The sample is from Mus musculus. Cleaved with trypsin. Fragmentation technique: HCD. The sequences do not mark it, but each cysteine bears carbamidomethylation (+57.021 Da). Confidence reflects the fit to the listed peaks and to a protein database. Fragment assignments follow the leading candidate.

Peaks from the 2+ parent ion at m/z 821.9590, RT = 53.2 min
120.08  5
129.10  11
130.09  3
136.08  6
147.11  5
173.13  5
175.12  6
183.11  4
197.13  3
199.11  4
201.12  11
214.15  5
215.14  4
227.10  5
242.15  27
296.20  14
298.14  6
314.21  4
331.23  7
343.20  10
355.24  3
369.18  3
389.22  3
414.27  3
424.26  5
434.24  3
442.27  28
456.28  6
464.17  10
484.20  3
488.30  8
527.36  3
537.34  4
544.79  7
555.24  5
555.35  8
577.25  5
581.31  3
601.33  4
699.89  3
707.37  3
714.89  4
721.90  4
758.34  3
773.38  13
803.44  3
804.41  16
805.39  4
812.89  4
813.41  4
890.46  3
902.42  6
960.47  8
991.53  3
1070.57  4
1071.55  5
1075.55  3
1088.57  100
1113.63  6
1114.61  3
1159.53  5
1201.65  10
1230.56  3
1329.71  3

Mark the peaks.
1088.57 y10
442.27 b4
242.15 LQ internal
296.20 b3-H2O
201.12 b2
129.10 y1-H2O
343.20 TLQ internal
1201.65 y11
488.30 y4
555.35 b5
544.79 y10^2
456.28 TLQI internal
424.26 b4-H2O
147.11 y1
1071.55 y10-NH3
173.13 a2
214.15 LQ-CO internal
314.21 b3
1070.57 y10-H2O
537.34 b5-H2O
215.14 TL internal
183.11 b2-H2O
199.11 PT internal
601.33 y11^2
721.90 y13^2
803.44 y7
991.53 y9
1329.71 y12
197.13 TL-H2O internal
527.36 a5
355.24 LQI internal
414.27 a4
130.09 y1-NH3
890.46 y8

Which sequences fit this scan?
VTLQIPTSSLDANRK
Chance of being right: 0.99

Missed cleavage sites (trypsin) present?
missed=1; after R14.

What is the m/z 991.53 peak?
The peak at m/z 991.53 is assigned to y9, which represents the last 9 residues (TSSLDANRK), charge 1+.